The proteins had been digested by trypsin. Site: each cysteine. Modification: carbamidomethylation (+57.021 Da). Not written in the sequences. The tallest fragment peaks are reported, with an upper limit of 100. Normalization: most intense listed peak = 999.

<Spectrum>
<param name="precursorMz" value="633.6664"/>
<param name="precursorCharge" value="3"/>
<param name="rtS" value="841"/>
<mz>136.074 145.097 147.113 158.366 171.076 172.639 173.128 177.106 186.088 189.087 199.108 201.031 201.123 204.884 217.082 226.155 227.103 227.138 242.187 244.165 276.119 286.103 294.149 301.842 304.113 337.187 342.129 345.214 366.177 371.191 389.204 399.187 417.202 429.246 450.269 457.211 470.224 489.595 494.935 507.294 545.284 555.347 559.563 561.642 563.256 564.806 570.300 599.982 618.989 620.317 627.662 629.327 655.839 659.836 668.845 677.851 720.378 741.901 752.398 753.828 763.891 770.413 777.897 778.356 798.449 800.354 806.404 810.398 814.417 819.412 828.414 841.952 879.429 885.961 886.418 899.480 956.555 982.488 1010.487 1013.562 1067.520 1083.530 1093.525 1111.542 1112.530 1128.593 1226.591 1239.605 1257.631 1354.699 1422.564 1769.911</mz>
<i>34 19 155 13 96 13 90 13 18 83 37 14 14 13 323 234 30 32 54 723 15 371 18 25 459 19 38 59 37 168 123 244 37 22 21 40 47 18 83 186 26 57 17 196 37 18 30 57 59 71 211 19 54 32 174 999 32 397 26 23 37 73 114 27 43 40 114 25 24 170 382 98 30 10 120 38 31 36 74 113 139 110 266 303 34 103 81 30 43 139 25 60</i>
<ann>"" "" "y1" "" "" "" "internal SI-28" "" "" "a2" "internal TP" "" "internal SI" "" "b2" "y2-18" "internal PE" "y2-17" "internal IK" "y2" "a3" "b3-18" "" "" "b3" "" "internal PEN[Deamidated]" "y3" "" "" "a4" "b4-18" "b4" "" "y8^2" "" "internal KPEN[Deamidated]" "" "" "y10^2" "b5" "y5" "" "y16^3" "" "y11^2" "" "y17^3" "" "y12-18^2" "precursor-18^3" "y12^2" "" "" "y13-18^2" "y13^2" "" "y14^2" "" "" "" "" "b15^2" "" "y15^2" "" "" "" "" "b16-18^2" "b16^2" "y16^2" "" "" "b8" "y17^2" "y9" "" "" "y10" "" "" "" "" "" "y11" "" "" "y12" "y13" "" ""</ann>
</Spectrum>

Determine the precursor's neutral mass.
From (m/z − 1.00728) × 3 we get 1897.977 Da.

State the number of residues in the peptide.
Residue count: 18.

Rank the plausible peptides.
TDSIKPEN[Deamidated]GGTSRPITPK, probability 99%